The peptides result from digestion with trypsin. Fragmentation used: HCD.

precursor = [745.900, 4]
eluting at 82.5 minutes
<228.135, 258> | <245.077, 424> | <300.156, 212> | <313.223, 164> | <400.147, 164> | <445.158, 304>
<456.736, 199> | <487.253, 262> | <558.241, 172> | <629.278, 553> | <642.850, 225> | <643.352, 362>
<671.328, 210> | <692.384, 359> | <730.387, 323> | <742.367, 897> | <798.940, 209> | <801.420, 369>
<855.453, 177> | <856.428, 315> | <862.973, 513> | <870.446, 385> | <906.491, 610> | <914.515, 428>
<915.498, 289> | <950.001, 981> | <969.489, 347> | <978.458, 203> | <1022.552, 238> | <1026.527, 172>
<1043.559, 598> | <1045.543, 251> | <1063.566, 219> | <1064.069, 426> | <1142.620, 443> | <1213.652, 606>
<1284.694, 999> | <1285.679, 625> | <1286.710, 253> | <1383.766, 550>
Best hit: LADEEAILGGISSGANVVAAVELASRPENK
Confidence: near certain, 99%
Modifications: none
Molecular formula: C127H214N36O46
Monoisotopic mass: 2979.5513 Da
Bonds covered: 20 of 29
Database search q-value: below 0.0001
Precursor neutral mass: 2979.571 Da
Residues whose order the peaks leave open: L1-D3, G14-A15, N16-V17, P27-K30
Fragment assignments:
<228.135, 258> int(LGG) | <245.077, 424> int(DE) | <300.156, 212> b3 | <313.223, 164> none | <400.147, 164> none | <445.158, 304> int(ADEE)
<456.736, 199> none | <487.253, 262> y4 | <558.241, 172> b5 | <629.278, 553> b6 | <642.850, 225> y12(2+) | <643.352, 362> y5
<671.328, 210> none | <692.384, 359> y13(2+) | <730.387, 323> y6 | <742.367, 897> b7 | <798.940, 209> y15(2+) | <801.420, 369> y7
<855.453, 177> b8 | <856.428, 315> none | <862.973, 513> y17(2+) | <870.446, 385> none | <906.491, 610> y18(2+) | <914.515, 428> y8
<915.498, 289> none | <950.001, 981> y19(2+) | <969.489, 347> b10 | <978.458, 203> none | <1022.552, 238> none | <1026.527, 172> y9-NH3
<1043.559, 598> y9 | <1045.543, 251> none | <1063.566, 219> y22(2+) | <1064.069, 426> y22(2+) isotope | <1142.620, 443> y10 | <1213.652, 606> y11
<1284.694, 999> y12 | <1285.679, 625> none | <1286.710, 253> none | <1383.766, 550> y13